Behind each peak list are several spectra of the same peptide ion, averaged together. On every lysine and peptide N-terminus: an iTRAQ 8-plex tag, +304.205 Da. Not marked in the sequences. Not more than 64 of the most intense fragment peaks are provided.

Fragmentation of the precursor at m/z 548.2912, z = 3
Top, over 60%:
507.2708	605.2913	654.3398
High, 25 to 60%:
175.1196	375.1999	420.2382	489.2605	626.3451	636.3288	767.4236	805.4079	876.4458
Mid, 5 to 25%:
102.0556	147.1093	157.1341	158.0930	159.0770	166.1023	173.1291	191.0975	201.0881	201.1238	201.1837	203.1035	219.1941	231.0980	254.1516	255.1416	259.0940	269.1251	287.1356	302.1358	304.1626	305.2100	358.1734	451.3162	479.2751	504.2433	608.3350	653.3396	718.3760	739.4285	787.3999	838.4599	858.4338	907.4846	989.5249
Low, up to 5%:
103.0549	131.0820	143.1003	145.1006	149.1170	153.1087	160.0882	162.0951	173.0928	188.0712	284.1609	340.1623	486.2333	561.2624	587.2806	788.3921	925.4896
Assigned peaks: {"Imm-E": 102.0556, "internal AS-28": 131.0820, "y1-17": 158.0930, "internal AS": 159.0770, "internal EA-28": 173.0928, "internal SL-28": 173.1291, "y1": 175.1196, "internal EA": 201.0881, "internal SL": 201.1238, "internal TE-28": 203.1035, "internal TE": 231.0980, "y2-17": 287.1356, "internal TEA": 302.1358, "y2": 304.1626, "intact tag": 305.2100, "y3-17": 358.1734, "y3": 375.1999, "b1": 420.2382, "a2": 479.2751, "y4-18": 486.2333, "b2-18": 489.2605, "y4": 504.2433, "b2": 507.2708, "y5-18": 587.2806, "y5": 605.2913, "a3": 626.3451, "b3-18": 636.3288, "b3": 654.3398, "y6": 718.3760, "a4": 739.4285, "b4": 767.4236, "y7-18": 787.3999, "y7-18 isotope": 788.3921, "y7": 805.4079, "b5": 838.4599, "y8-18": 858.4338, "y8": 876.4458, "b6-18": 907.4846, "b6": 925.4896, "y9": 989.5249}
Peptide: DSFLASLTEAER - 0.99
Mods: only the fixed ones; Calculated mass: 1641.8517 Da; Share of listed intensity explained: 82%; Protein's organism: Escherichia coli; Residues whose order the peaks leave open: none

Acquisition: organism=Escherichia coli. Tandem mass spectra were obtained by HCD.